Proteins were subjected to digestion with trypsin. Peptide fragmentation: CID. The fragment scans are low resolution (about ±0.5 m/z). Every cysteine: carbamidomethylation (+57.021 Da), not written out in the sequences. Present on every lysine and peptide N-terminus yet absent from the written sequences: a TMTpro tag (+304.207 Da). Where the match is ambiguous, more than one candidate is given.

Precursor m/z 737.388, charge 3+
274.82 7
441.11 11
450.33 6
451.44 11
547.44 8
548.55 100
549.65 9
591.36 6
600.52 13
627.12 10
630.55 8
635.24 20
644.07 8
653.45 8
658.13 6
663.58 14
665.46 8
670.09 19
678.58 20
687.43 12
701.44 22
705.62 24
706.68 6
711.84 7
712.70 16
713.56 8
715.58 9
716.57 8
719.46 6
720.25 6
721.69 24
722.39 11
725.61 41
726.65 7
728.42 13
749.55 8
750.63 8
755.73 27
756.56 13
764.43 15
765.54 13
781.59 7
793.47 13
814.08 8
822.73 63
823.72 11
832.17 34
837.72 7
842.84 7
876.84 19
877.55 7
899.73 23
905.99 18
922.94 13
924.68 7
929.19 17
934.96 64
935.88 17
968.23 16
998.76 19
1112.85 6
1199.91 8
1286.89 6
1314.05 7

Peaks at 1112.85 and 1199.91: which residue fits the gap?
Subtraction gives 87.06, which matches the residue mass of serine (S) (87.03).

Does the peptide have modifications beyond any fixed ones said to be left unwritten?
Negative.

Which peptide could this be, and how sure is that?
1. GSYSSIVNSSSSSDPK 99%

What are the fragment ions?
| m/z | ion |
|---|---|
| 274.82 | y2^2+ |
| 451.44 | y1 |
| 548.55 | y2 |
| 549.65 | y2 M+1 |
| 600.52 | b9^2+ |
| 635.24 | b10-H2O^2+ |
| 644.07 | b10^2+ |
| 663.58 | y3 |
| 678.58 | b11-H2O^2+ |
| 687.43 | b11^2+ |
| 832.17 | b14^2+ |
| 837.72 | y5 |
| 899.73 | b6 |
| 924.68 | y6 |
| 998.76 | b7 |
| 1112.85 | b8 |
| 1199.91 | b9 |
| 1286.89 | b10 |

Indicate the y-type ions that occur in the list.
y1, y2, y3, y5 and y6.